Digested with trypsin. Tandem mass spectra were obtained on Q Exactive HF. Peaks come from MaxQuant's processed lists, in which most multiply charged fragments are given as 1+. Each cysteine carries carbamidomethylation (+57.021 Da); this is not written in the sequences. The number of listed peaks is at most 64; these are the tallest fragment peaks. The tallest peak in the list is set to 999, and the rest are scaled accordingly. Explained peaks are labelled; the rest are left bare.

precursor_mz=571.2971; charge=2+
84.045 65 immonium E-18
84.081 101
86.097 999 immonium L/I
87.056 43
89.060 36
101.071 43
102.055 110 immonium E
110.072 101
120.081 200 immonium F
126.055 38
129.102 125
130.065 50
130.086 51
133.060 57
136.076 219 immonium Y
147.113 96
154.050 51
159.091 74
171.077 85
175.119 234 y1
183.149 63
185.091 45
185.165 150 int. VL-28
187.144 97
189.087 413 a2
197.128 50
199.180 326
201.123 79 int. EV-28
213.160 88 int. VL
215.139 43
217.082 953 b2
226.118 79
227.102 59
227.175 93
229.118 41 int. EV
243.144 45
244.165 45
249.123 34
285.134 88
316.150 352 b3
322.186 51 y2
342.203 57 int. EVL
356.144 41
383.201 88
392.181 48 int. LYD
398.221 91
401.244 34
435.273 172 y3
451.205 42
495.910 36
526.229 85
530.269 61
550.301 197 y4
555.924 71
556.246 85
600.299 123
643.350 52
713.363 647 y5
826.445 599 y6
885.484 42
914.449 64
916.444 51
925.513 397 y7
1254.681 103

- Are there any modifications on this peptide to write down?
  No, none to report.

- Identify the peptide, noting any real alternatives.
  SEVLYDIFR
Estimated confidence: confident
Next best: nothing close

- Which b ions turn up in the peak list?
  b2 and b3.

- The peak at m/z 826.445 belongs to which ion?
  The signal at m/z 826.445 corresponds to y6, namely the last 6 residues (LYDIFR), charge 1+.

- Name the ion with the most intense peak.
  The peak at m/z 86.097 is the ion immonium L/I, which here means the immonium ion of leucine or isoleucine.

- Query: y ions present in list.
  y1, y2, y3, y4, y5, y6 and y7.